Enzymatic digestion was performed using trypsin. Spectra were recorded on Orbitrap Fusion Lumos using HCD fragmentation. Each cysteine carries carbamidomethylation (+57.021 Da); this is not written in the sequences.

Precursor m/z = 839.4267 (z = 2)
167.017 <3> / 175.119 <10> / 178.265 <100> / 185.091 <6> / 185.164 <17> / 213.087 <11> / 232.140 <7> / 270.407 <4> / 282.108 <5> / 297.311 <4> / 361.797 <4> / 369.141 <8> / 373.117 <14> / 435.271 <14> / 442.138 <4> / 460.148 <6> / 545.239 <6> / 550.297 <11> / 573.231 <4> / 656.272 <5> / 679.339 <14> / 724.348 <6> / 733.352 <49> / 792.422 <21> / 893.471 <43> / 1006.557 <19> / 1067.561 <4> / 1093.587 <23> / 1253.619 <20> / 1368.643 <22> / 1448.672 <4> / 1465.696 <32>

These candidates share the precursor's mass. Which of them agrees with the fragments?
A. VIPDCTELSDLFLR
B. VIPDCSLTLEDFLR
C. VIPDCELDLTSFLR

Answer: B
b and y ions that find a matching peak: 7 for A, 12 for B and 7 for C.

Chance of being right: 99%
Identified fragments: 175.119 is y1 | 185.091 is int(PD-CO) | 185.164 is a2 | 213.087 is int(PD) | 373.117 is int(PDC) | 435.271 is y3 | 460.148 is int(PDCS) | 550.297 is y4 | 573.231 is int(PDCSL) | 679.339 is y5 | 724.348 is y12-H2O++ | 733.352 is y12++ | 792.422 is y6 | 893.471 is y7 | 1006.557 is y8 | 1093.587 is y9 | 1253.619 is y10 | 1368.643 is y11 | 1448.672 is y12-NH3 | 1465.696 is y12